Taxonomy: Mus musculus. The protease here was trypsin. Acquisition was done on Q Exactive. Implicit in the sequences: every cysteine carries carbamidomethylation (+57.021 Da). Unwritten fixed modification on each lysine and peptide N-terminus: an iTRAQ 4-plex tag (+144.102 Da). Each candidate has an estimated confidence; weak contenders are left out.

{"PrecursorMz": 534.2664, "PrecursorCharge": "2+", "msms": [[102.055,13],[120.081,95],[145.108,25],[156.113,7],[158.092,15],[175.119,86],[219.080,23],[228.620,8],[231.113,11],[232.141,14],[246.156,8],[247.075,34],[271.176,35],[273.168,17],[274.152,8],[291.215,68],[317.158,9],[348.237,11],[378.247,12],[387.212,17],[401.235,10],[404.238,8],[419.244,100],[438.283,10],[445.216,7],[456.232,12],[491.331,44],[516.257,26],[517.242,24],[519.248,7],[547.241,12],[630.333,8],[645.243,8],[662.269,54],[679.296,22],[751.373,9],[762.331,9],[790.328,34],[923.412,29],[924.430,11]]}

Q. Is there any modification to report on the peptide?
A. No modification to report.

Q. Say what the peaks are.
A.
* 102.055 = imm. E
* 120.081 = imm. F
* 145.108 = tag ion
* 158.092 = y(1)-NH3
* 175.119 = y(1)
* 317.158 = b(2)
* 445.216 = b(3)
* 516.257 = b(4)
* 751.373 = y(6)

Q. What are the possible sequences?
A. GDQAFTER
Estimated confidence: 0.98
Other candidates: none

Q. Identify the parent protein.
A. MAP kinase-activated protein kinase 2 (Mapkapk2, P49138), residues 140 to 147; number of other genes with the same peptide: 1.

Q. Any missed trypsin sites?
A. None.

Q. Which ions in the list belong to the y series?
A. y1 and y6.

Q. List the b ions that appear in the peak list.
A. b2, b3 and b4.